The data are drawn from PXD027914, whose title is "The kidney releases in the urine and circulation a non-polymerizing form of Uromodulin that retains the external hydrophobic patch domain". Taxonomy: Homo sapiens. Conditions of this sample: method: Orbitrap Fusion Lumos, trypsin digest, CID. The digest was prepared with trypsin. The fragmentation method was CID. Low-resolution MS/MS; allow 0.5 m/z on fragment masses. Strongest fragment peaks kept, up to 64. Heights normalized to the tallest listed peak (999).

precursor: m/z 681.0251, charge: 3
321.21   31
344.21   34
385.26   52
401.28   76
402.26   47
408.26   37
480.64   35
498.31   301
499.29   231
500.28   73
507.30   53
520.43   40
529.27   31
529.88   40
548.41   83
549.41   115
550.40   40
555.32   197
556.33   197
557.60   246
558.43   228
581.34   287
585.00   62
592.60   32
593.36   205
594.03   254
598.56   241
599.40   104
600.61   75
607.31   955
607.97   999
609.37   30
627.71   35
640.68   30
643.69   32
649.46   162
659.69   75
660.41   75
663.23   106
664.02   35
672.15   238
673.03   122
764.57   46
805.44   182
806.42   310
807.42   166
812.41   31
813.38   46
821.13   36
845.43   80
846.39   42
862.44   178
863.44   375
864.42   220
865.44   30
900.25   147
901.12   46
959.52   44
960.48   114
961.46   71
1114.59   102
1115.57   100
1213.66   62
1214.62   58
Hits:
1. LEGTLLKPNMVTAGHAC[Carbamidomethyl]TK | 0.99
PTMs: carbamidomethylation on C17 | Bond coverage: 8 of 18 | Measured neutral mass: 2040.053 Da | Cleavage: one end was not made by the enzyme
Matched peaks:
321.21   31 [?]
344.21   34 [?]
385.26   52 [?]
401.28   76 [b4]
402.26   47 [?]
408.26   37 [y3]
480.64   35 [?]
498.31   301 [?]
499.29   231 [?]
500.28   73 [?]
507.30   53 [?]
520.43   40 [?]
529.27   31 [?]
529.88   40 [?]
548.41   83 [?]
549.41   115 [b10²⁺]
550.40   40 [?]
555.32   197 [?]
556.33   197 [?]
557.60   246 [?]
558.43   228 [?]
581.34   287 [y16³⁺]
585.00   62 [?]
592.60   32 [?]
593.36   205 [?]
594.03   254 [?]
598.56   241 [?]
599.40   104 [?]
600.61   75 [?]
607.31   955 [?]
607.97   999 [?]
609.37   30 [b6-H2O]
627.71   35 [?]
640.68   30 [?]
643.69   32 [?]
649.46   162 [b12²⁺]
659.69   75 [?]
660.41   75 [?]
663.23   106 [?]
664.02   35 [?]
672.15   238 [?]
673.03   122 [?]
764.57   46 [y14²⁺]
805.44   182 [?]
806.42   310 [?]
807.42   166 [?]
812.41   31 [?]
813.38   46 [?]
821.13   36 [y15²⁺]
845.43   80 [y8]
846.39   42 [y8 13C]
862.44   178 [y16-H2O²⁺]
863.44   375 [?]
864.42   220 [?]
865.44   30 [?]
900.25   147 [y17²⁺]
901.12   46 [?]
959.52   44 [?]
960.48   114 [?]
961.46   71 [?]
1114.59   102 [?]
1115.57   100 [?]
1213.66   62 [?]
1214.62   58 [?]